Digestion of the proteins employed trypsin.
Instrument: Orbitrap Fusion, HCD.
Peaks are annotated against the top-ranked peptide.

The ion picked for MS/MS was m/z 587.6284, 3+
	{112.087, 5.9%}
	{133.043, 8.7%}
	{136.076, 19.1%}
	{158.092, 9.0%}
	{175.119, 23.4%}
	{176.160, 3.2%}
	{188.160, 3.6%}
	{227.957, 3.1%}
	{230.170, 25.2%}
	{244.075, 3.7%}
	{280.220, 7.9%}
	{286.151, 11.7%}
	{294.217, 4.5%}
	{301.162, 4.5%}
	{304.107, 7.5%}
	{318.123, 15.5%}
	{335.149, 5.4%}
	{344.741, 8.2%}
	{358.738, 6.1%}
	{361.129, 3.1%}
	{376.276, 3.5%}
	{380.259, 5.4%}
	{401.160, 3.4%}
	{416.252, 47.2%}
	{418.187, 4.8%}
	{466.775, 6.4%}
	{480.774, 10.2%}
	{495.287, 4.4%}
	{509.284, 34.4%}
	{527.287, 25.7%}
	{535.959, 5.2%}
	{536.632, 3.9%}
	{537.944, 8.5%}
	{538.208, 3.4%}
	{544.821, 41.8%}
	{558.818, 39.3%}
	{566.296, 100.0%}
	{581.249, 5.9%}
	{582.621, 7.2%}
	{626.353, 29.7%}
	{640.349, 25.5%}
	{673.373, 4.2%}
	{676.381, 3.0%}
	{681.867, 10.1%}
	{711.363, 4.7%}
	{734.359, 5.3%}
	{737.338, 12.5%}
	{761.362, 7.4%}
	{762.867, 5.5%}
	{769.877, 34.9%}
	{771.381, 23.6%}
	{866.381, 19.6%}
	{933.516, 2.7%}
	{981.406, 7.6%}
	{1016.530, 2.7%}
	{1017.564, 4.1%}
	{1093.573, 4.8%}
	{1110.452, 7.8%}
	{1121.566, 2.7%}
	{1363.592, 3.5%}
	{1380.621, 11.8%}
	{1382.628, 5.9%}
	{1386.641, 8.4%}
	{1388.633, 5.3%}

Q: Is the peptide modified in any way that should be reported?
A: Yes, the following: a TMT 6/10/11-plex tag on the N-terminus, a TMT 6/10/11-plex tag on K1, oxidation on M8 and carbamidomethylation on C9.

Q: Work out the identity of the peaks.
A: y1 at 175.119; y2 at 335.149; b1(2+) at 294.217; b2(2+) at 358.738; b3(2+) at 416.252; b4(2+) at 480.774; b5 at 1017.564; b5(2+) at 509.284; b6(2+) at 558.818; b7(2+) at 640.349; y1-17 at 158.092; y2-17 at 318.123; y3-64 at 418.187; y4-64 at 581.249; y6-64 at 737.338; y7-64 at 866.381; y8-64 at 981.406; y9-64 at 1110.452; precursor-64(3+) at 566.296; immonium R-17 at 112.087; immonium C(cam) at 133.043; immonium Y at 136.076; whole tag at 230.170

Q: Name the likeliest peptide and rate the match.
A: (tmt)-K(tmt)EDEGVYM(ox)C(cam)R
Conf.: 99%

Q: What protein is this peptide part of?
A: Titin (sls, Q9I7U4), residues 2423 to 2432.